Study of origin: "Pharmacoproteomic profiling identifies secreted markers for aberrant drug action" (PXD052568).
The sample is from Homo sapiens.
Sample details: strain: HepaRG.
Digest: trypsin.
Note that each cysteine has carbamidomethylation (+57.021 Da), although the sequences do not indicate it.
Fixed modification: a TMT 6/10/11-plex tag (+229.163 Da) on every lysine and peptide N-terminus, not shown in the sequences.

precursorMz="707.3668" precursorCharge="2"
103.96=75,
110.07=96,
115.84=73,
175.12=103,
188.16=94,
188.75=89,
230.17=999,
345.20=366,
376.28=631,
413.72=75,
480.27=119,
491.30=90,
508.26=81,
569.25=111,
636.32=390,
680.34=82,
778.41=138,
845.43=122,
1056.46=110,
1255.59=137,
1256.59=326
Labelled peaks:
y(1) +K	376.28
y(2) +D	491.30
y(5) +ASE	778.41
b(1) +D	345.20
b(2) +Y	508.26
b(3) +Q	636.32
a(2)	480.27
whole tag	230.17
Match: DYQASEDK - very strong, 99%
Elemental formula: C55[13C]8H98N12[15N]2O22
Calculated mass: 1412.7189 Da
Bonds covered: 5 of 7
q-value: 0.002
Protein: F-box/LRR-repeat protein 18 (FBXL18, Q96ME1)
Location: 77-84
Protein's organism: Homo sapiens